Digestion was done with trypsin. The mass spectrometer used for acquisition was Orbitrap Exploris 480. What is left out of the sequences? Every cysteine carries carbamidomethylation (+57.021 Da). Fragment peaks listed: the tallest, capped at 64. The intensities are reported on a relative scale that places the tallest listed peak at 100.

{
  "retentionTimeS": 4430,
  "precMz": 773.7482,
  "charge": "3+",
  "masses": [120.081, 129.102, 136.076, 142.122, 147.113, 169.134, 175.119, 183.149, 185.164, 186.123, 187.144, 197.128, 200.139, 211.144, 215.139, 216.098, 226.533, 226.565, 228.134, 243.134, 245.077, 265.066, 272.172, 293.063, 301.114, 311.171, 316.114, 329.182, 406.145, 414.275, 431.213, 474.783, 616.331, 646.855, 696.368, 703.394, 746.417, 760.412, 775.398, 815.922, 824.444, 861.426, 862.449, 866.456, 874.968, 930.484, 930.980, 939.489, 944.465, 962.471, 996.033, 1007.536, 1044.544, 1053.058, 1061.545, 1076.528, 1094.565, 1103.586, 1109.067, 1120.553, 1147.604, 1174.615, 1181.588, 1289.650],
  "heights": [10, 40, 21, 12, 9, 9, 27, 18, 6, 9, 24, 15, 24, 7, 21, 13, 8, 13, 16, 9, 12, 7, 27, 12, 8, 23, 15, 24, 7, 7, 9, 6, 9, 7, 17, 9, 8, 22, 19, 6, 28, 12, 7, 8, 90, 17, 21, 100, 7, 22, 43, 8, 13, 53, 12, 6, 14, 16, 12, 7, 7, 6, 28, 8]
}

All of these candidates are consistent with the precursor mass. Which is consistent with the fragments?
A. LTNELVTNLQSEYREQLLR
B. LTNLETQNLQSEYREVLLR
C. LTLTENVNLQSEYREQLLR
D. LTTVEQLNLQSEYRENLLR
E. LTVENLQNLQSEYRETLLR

Pick B, LTNLETQNLQSEYREVLLR. In terms of matched b and y ions, the counts are 7 for A, 13 for B, 5 for C, 5 for D and 4 for E.

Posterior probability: 99%
Fragment annotation: 939.489 (y15^2) | 874.968 (y14^2) | 1053.058 (y17^2) | 996.033 (y16^2) | 824.444 (y13^2) | 175.119 (y1) | 187.144 (a2) | 329.182 (b3) | 200.139 (int. NL-28) | 311.171 (b3-18) | 760.412 (y12^2) | 215.139 (b2) | 930.980 (y15-17^2) | 136.076 (Y immonium) | 930.484 (y15-18^2) | 228.134 (int. NL) | 1103.586 (y18^2) | 197.128 (b2-18) | 1094.565 (y18-18^2) | 1044.544 (y17-17^2) | 216.098 (int. TN) | 243.134 (int. LE) | 703.394 (y11^2) | 866.456 (y14-17^2) | 1147.604 (y9-17) | 646.855 (y10^2) | 474.783 (y7^2)